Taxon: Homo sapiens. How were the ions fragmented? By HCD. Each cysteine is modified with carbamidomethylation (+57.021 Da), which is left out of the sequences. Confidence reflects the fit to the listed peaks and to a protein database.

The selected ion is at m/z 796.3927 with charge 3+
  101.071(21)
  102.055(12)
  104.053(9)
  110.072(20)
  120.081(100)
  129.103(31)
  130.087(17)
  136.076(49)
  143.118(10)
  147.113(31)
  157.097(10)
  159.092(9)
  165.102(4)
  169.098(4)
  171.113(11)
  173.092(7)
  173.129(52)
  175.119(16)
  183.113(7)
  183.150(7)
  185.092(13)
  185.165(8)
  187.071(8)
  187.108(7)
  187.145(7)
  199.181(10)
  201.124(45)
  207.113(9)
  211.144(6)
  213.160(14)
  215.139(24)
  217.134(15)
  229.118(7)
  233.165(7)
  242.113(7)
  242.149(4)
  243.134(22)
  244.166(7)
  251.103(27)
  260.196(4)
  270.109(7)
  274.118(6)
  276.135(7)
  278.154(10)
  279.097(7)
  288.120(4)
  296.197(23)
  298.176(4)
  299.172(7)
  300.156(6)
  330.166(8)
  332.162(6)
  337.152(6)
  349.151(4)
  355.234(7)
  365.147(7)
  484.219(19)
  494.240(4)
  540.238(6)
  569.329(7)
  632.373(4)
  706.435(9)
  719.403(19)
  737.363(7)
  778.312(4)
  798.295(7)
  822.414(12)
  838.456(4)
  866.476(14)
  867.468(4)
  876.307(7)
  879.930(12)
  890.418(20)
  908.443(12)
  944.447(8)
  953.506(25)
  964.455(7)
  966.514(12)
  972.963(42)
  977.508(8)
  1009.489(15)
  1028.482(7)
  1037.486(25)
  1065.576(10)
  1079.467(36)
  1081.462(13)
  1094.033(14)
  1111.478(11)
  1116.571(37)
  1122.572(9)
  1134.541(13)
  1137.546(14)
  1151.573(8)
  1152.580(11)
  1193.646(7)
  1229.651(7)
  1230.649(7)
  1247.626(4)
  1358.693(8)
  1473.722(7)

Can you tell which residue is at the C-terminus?
That is lysine (K).

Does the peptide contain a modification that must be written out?
No, none.

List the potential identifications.
ISLEGEDGLDEIYSFSESLRK
Match confidence: near certain, 98%

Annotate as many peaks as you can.
Imm-E 102.055, Imm-F 120.081, y1-H2O 129.103, y1-NH3 130.087, Imm-Y 136.076, int GL-CO 143.118, y1 147.113, int GL 171.113, a2 173.129, b2-H2O 183.113, int EG 187.071, b2 201.124, int LE-CO 215.139, int LD 229.118, int LE 243.134, int YS 251.103, b3-H2O 296.197, int LEG 300.156, int SLE 330.166, y5 632.373, y6 719.403, y12^2 737.363, y14^2 822.414, y7 866.476, y15^2 879.930, y16^2 944.447, y8 953.506, y17-NH3^2 964.455, y17^2 972.963, y18-H2O^2 1028.482, y18^2 1037.486, y19^2 1094.033, y9 1116.571, y20^2 1137.546, y10 1229.651, y10+i 1230.649, y11 1358.693, y12 1473.722

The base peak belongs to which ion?
Peak at m/z 120.081, assigned Imm-F: the immonium ion of phenylalanine.

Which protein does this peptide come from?
X-ray repair cross-complementing protein 5 (XRCC5, P13010), residues 213 to 233.